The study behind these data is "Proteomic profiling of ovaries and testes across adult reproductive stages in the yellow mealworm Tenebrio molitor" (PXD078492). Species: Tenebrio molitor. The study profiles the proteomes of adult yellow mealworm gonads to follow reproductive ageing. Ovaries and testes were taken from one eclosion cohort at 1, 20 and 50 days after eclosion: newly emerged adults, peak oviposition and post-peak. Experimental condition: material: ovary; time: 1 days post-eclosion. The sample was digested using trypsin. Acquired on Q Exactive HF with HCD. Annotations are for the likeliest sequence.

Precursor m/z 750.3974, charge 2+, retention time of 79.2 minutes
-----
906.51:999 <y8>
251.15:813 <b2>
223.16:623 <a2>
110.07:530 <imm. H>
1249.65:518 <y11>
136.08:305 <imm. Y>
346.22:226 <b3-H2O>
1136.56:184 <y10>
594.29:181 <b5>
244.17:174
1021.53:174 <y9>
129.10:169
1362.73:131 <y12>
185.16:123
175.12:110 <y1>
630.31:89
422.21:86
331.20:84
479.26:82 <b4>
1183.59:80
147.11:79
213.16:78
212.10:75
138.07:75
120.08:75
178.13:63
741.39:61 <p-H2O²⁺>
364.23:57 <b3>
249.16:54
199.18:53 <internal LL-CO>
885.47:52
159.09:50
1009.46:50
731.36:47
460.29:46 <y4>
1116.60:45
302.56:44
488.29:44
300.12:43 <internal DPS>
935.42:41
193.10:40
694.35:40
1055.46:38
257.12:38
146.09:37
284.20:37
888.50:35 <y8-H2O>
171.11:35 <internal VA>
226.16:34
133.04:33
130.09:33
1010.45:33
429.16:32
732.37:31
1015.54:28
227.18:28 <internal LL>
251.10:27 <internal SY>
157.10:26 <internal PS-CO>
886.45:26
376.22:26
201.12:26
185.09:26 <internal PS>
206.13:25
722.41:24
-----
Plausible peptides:
1) HLLDDPSYVATLR 99%
Modifications: none
Precursor error: +1.5 ppm
Intensity explained: 70%
Bonds covered: 7 of 12
Protein match: Mothers against decapentaplegic homolog (GEV33_003281, A0A8J6HRH8)
Position in protein: 146-158
Order not fixed by the main ion series: P6-V9, A10-L12